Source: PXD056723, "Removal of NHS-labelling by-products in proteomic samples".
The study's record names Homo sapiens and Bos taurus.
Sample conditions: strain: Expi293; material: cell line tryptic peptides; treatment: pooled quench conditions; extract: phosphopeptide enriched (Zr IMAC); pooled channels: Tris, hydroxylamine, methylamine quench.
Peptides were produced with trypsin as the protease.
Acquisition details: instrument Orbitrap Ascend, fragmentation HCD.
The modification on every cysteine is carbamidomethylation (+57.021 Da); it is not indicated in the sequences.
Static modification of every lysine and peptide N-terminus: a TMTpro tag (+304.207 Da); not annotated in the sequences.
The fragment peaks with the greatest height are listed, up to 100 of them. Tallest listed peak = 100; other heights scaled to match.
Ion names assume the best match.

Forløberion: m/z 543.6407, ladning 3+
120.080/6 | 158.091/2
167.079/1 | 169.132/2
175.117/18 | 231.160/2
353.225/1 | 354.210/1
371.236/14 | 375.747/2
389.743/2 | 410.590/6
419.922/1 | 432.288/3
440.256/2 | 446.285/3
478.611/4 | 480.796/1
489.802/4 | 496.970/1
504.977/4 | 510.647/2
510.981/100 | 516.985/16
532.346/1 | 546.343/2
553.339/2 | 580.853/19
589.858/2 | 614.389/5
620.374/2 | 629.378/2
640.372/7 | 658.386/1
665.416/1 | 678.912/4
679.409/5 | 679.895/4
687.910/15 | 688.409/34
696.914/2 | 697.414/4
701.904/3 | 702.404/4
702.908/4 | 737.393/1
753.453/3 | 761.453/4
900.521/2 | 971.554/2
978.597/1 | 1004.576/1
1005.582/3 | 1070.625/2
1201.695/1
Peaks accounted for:
- 175.117: y1
- 371.236: y3
- 231.160: b1(2+)
- 389.743: b4(2+)
- 446.285: b5(2+)
- 978.597: b6
- 489.802: b6(2+)
- 546.343: b7(2+)
- 158.091: y1-17
- 353.225: y3-18
- 354.210: y3-17
- 440.256: y4-98
- 553.339: y5-98
- 640.372: y6-98
- 753.453: y7-98
- 900.521: y8-98
- 971.554: y9-98
- 1070.625: y10-98
- 614.389: b3-17
- 761.453: b4-17
- 480.796: b6-18(2+)
- 580.853: b8-98(2+)
- 629.378: b9-98(2+)
- 678.912: b10-98(2+)
- 510.981: prec-98(3+)
- 120.080: immonium F
- 679.409: b10-98(2+) M+1
First choice: RVAFISLS[Phospho]PVR
Estimated confidence: 99%
Alternative assignments: n/a
Intensity explained: 63% | Cleavages seen: 7 of 10 | Measured neutral mass: 1627.900 Da